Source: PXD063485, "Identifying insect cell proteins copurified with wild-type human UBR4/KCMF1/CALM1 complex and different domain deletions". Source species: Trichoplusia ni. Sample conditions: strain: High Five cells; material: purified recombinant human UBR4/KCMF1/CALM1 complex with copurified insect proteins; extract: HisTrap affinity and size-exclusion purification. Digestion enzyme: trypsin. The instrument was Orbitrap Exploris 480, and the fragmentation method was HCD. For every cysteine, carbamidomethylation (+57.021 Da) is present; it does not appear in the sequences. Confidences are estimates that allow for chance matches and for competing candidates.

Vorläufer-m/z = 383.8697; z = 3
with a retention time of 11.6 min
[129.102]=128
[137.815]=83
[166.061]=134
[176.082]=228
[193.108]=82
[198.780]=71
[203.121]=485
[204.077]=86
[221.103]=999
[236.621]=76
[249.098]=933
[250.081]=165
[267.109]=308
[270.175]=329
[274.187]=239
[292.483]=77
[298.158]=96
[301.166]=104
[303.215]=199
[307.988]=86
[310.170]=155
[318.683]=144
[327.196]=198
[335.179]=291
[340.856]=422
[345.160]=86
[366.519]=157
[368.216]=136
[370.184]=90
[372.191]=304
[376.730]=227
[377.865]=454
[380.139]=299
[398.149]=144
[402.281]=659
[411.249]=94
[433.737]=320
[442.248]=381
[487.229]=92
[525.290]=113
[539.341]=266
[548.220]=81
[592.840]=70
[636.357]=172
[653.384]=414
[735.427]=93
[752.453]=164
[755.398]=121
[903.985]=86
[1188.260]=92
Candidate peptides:
1) EHMVNHVRK [0.99]
Share of listed intensity explained: 58%; Bonds covered: 7 of 8; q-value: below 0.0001; Protein: Zinc finger protein 420-like isoform X1 (LOC113491860, A0A7E5V999); Protein positions: 537-545; Organism: Trichoplusia ni; Precursor neutral mass: 1148.587 Da; Order not shown by the fragments: R8-K9
Identified fragments: 129.102 -> y(1)-H2O, 249.098 -> b(2)-H2O, 267.109 -> b(2), 270.175 -> y(4)++, 303.215 -> y(2), 318.683 -> y(5)-NH3++, 327.196 -> y(5)++, 340.856 -> y(8)+++, 345.160 -> internal-MVN, 368.216 -> y(6)-NH3++, 376.730 -> y(6)++, 377.865 -> precursor-H2O+++, 380.139 -> b(3)-H2O, 398.149 -> b(3), 402.281 -> y(3), 433.737 -> y(7)-NH3++, 442.248 -> y(7)++, 539.341 -> y(4), 636.357 -> y(5)-NH3, 653.384 -> y(5), 735.427 -> y(6)-NH3, 752.453 -> y(6)